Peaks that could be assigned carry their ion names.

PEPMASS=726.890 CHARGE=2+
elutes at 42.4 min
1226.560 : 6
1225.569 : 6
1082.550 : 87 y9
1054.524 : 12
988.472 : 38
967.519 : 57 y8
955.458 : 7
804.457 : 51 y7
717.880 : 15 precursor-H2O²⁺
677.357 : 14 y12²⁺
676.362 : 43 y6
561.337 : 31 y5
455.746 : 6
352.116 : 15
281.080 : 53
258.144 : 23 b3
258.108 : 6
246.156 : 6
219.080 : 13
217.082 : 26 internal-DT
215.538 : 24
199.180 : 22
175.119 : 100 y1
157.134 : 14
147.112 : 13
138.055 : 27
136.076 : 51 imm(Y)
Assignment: VGTIDYKDTATLR [near certain]
Modifications: none
Molecular formula: C63H105N17O22
Monoisotopic mass: 1451.7620 Da
Intensity explained: 65%
Bond coverage: 8 of 12
Measured neutral mass: 1451.765 Da
Stretches of unproven order: G2-T3, T9-L12

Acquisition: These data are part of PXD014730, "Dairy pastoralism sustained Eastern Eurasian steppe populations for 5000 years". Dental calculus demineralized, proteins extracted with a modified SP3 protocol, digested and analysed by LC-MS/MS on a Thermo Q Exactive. Digestion of the proteins employed trypsin. For these measurements the instrument was Q Exactive.